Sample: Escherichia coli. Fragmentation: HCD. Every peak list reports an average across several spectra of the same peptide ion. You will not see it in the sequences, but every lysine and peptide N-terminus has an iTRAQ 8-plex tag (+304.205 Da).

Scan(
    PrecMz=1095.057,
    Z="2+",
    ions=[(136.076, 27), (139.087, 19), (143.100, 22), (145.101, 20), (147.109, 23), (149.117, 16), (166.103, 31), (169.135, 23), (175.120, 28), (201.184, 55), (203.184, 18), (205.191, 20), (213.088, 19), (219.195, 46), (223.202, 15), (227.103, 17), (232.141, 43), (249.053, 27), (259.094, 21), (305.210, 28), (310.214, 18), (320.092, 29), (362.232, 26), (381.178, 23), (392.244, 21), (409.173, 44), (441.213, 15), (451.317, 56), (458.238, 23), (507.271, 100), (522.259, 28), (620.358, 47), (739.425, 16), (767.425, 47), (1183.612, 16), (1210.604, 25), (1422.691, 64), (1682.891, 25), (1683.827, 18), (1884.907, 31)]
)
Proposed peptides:
1. SDLFPDEIYVFTPEGR, probability 99%
Modified residues: only the fixed ones | Calculated mass: 2188.0995 Da | Matched intensity: 41% | Protein: Bifunctional (p)ppGpp synthase/hydrolase SpoT (spoT, P0AG24) | Location: 381-396 | Taxon: Escherichia coli | Order not fixed by the main ion series: P5-D6, E7-T12, P13-E14
Fragment assignments: 136.08 [Imm-Y]; 175.12 [y1]; 232.14 [y2]; 305.21 [cleaved tag]; 392.24 [b1]; 441.21 [y4-NH3]; 458.24 [y4]; 507.27 [b2]; 620.36 [b3]; 739.43 [a4]; 767.43 [b4]; 1210.60 [y10]; 1422.69 [y12]